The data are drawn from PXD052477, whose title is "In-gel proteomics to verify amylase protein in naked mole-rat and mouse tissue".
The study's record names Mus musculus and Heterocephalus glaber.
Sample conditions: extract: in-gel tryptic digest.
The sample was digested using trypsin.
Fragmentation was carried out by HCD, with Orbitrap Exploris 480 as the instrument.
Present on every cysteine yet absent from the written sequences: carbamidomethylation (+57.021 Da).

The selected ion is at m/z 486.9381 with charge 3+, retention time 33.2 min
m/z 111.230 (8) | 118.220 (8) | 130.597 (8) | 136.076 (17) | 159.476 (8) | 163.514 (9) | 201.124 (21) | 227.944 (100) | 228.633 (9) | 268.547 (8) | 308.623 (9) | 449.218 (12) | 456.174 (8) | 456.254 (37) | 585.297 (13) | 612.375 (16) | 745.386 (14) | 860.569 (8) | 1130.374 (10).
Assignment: KVAVVDYVEPSPR (90%)
Mods: none; Bond coverage: 3 of 12; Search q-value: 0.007
Interpreted peaks: 456.254 -> y4, 228.633 -> y4++, 585.297 -> y5, 612.375 -> b6, 136.076 -> imm Y